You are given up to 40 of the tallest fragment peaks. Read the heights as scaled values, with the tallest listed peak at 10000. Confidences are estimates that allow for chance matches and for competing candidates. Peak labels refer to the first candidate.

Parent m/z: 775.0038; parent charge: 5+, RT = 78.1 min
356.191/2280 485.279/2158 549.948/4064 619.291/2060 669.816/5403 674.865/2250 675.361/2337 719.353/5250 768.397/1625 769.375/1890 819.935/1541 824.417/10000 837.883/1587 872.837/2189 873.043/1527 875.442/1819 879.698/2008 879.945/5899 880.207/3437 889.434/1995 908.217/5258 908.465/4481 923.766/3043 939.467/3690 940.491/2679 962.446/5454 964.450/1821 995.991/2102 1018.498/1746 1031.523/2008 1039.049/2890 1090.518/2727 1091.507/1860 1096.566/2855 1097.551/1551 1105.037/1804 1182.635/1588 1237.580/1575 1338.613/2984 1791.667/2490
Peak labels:
y8: 962.446
y9: 1090.518
y10: 1237.580
y10++: 619.291
y11: 1338.613
y11++: 669.816
y12++: 719.353
y14++: 824.417
y14+++: 549.948
y16++: 939.467
y17++: 995.991
y18++: 1031.523
b3: 356.191
y15-H2O++: 879.945
b18-H2O++: 1039.049
Proposed sequence: NQITQLESLKQLHEFAITEPLVTFQGETENREK
How sure: fairly confident, 90%
Next best: none
Modifications: none; Molecular formula: C170H272N46O57; Theoretical neutral mass: 3869.9799 Da; Precursor error: +0.7 ppm; Share of listed intensity explained: 50%; Bonds covered: 10 of 32; From protein: Centrosomal protein of 55 kDa (CEP55, Q53EZ4); Location: 389-421; Species: Homo sapiens; Order not fixed by the main ion series: N1-I3, T4-F15, T18-E19, P20-L21, G26-K33

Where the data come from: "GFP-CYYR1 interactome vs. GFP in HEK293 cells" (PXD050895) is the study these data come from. Taxonomy: Homo sapiens. Sample details: strain: HEK293; material: cell lysate; extract: GFP-Trap affinity pull-down. Protease: trypsin. Spectra were recorded on Q Exactive HF-X using HCD fragmentation.